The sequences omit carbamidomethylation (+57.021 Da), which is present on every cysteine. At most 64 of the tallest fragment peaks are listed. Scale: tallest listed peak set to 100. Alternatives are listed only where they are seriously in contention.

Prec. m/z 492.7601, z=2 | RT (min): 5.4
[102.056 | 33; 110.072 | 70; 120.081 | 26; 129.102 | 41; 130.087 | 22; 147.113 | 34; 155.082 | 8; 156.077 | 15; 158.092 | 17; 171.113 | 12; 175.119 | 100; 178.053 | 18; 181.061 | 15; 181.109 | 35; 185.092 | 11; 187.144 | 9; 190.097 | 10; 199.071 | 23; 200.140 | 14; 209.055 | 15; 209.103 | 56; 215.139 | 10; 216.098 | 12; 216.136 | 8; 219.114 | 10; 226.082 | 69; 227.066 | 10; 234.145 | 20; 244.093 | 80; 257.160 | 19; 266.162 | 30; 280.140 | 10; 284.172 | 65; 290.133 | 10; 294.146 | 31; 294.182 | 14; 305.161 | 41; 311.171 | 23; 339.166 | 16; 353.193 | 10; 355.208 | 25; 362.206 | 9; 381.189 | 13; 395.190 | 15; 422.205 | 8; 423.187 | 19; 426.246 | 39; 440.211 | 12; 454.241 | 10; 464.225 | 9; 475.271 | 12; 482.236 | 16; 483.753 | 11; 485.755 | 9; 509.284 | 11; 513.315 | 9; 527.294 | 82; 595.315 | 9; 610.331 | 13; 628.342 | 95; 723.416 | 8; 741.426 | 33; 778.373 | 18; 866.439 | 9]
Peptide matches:
1) ENLTTAAHK	very strong
Modified residues: none | Chemical formula: C41H69N13O15 | Calculated mass: 983.5036 Da | Mass error: +2.1 ppm | Intensity explained: 60% | Cleavages seen: 7 of 8 | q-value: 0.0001 | Protein: Dynein regulatory complex subunit 6 (DRC6, A8JHD7) | Position in protein: 226-234 | Observed mass: 983.506 Da | Residues the ladder does not order: E1-N2
Peaks accounted for: 102.056 [a(1)+]; 110.072 [immonium H]; 129.102 [y(1)-H2O+]; 130.087 [y(1)-NH3+]; 147.113 [y(1)+]; 181.109 [internal AH-CO]; 187.144 [internal LT-CO]; 209.103 [internal AH]; 215.139 [internal LT]; 216.098 [a(2)+]; 226.082 [b(2)-H2O+]; 227.066 [b(2)-NH3+]; 244.093 [b(2)+]; 266.162 [y(2)-H2O+]; 280.140 [internal AAH]; 284.172 [y(2)+]; 339.166 [b(3)-H2O+]; 355.208 [y(3)+]; 381.189 [internal TAAH]; 426.246 [y(4)+]; 440.211 [b(4)-H2O+]; 483.753 [prec-H2O++]; 509.284 [y(5)-H2O+]; 527.294 [y(5)+]; 610.331 [y(6)-H2O+]; 628.342 [y(6)+]; 723.416 [y(7)-H2O+]; 741.426 [y(7)+]

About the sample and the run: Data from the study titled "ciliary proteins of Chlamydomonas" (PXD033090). Sampled organism(s): Chlamydomonas reinhardtii. Conditions of this sample: strain: 21gr (CC-1690, mt+); genotype: wild type; material: cilia. Proteins were cut into peptides with trypsin. The fragmentation method was HCD, and the measurements were made on Q Exactive HF.